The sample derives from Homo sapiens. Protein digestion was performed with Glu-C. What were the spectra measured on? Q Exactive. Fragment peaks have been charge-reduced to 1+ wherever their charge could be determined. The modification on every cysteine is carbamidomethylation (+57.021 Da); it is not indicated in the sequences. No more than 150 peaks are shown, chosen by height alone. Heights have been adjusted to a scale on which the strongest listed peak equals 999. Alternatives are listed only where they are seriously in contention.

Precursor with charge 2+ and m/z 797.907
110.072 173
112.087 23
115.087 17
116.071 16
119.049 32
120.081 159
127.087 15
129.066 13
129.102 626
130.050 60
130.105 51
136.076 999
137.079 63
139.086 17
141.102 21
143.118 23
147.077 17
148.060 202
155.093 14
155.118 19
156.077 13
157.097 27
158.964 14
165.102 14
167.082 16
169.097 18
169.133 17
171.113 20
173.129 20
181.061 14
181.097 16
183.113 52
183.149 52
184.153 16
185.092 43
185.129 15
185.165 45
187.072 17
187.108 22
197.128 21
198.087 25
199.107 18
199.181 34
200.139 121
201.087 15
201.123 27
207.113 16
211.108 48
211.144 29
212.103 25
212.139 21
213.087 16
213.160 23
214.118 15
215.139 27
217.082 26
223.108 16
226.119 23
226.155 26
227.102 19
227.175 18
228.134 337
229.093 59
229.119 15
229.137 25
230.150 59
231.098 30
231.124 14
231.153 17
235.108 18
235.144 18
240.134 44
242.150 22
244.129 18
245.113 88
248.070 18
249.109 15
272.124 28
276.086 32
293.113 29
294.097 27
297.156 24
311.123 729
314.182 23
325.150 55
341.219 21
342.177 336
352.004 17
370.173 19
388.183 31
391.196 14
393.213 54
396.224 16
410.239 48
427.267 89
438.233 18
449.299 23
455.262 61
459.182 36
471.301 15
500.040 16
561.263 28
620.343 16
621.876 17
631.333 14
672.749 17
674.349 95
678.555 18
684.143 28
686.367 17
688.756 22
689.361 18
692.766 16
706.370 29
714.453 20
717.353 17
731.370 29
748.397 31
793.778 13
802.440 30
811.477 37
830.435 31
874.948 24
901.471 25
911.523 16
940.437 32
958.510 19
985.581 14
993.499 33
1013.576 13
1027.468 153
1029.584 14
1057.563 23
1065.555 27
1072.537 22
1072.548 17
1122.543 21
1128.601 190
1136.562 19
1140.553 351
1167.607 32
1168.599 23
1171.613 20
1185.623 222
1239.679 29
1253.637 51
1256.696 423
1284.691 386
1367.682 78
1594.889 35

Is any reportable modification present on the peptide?
None.

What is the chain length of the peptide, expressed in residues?
Number of residues: 14.

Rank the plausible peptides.
LNNIISRTTDGVYE
Probability: 99%

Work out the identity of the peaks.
{"136.076": "immonium Y", "311.123": "y2", "129.102": "GV-CO internal", "1256.696": "a12", "1284.691": "b12", "1140.553": "y10", "228.134": "b2", "342.177": "b3", "1185.623": "b11", "148.060": "y1", "1128.601": "b10", "1027.468": "y9", "200.139": "a2", "427.267": "a4", "1367.682": "y12", "137.079": "immonium Y M+1", "455.262": "b4", "130.050": "y1-H2O", "229.093": "NN internal", "325.150": "b3-NH3", "183.113": "IS-H2O internal", "130.105": "GV-CO internal M+1", "1253.637": "y11", "211.108": "b2-NH3", "811.477": "b7", "199.181": "II-CO internal", "940.437": "y8", "1167.607": "b11-H2O", "293.113": "y2-H2O", "272.124": "DGV internal", "201.123": "IS internal", "157.097": "GV internal", "217.082": "TD internal", "229.137": "b2 M+1", "112.087": "immonium R-NH3", "314.182": "a3", "341.219": "NII internal", "1122.543": "y10-H2O", "173.129": "IS-CO internal", "227.175": "II internal", "438.233": "b4-NH3", "985.581": "a9", "1013.576": "b9"}